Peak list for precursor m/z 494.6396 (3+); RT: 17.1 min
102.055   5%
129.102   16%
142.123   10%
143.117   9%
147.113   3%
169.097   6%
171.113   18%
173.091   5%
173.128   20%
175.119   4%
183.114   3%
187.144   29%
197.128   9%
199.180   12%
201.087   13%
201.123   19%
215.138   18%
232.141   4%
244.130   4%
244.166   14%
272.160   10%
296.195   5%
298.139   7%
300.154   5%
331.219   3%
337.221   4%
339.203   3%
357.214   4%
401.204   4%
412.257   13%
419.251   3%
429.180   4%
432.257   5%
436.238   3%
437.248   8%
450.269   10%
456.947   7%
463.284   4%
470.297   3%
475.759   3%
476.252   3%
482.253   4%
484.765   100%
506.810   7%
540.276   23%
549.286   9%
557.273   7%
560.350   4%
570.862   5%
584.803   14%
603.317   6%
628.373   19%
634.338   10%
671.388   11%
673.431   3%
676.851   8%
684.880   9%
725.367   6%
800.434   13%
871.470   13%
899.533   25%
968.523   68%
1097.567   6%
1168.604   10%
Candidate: LLDKLPEIKKER
Probability correct: 90%
Lower-ranked matches: none
Chemical formula: C67H120N18O19
Precursor mass error: -0.5 ppm
Share of listed intensity explained: 17%
Bonds covered: 9 of 11
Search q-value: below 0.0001
Source protein: Thioredoxin domain-containing protein (Amuc_1484, B2UL33)
Protein positions: 299-310
Precursor neutral mass: 1480.897 Da
Labelled peaks: [(102.055, "imm(E)"), (175.119, "y1"), (199.180, "a2"), (337.221, "y5²⁺"), (419.251, "y10³⁺"), (432.257, "y3"), (450.269, "y7²⁺"), (456.947, "y11³⁺"), (470.297, "b4"), (506.810, "y8²⁺"), (560.350, "y4"), (570.862, "y9²⁺"), (628.373, "y10²⁺"), (673.431, "y5"), (899.533, "y7")]

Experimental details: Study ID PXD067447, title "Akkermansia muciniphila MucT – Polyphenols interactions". The sample was taken from Akkermansia muciniphila ATCC BAA-835. Sample conditions: strain: MucT (ATCC BAA-835); material: cells; medium: basal medium; treatment: vehicle control; time: 21 h. Protease: trypsin. Data were collected with HCD fragmentation on Orbitrap Exploris 480.